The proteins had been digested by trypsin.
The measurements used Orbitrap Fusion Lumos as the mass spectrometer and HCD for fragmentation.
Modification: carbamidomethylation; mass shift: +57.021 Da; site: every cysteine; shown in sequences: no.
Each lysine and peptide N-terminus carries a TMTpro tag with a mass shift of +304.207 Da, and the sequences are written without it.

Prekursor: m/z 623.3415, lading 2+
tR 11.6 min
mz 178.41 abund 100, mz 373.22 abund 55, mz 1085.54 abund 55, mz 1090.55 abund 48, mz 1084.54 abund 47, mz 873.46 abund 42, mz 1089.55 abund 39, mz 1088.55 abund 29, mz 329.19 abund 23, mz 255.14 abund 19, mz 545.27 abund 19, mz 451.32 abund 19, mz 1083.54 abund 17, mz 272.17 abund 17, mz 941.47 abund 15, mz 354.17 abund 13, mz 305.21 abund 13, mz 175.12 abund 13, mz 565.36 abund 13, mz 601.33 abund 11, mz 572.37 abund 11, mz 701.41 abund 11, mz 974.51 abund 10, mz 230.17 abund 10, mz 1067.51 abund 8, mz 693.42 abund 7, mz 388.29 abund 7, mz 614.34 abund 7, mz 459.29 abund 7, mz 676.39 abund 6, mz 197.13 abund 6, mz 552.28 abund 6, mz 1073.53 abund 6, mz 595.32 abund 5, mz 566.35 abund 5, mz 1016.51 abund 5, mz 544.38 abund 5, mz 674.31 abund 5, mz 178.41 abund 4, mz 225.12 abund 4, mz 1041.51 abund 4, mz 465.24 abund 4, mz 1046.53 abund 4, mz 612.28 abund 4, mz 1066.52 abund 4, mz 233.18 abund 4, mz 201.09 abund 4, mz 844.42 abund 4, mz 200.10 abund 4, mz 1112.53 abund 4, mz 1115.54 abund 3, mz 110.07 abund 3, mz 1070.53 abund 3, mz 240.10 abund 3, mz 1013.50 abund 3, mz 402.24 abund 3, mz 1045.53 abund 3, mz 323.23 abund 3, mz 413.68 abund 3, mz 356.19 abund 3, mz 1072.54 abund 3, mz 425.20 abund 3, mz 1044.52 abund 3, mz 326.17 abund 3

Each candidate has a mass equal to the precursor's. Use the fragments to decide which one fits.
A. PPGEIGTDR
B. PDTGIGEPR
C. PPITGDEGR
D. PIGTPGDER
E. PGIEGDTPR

Answer: E
Count the b and y ions that match: 2 for A, 4 for B, 2 for C, 4 for D and 11 for E.

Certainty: secure, 99%
Ion assignments: 175.12 (y1+), 255.14 (y2-NH3+), 272.17 (y2+), 305.21 (tag ion), 356.19 (y3-NH3+), 373.22 (y3+), 459.29 (b2+), 544.38 (a3+), 545.27 (y5+), 572.37 (b3+), 614.34 (precursor-H2O++), 674.31 (y6+), 701.41 (b4+), 844.42 (y8+), 873.46 (b6+), 974.51 (b7+)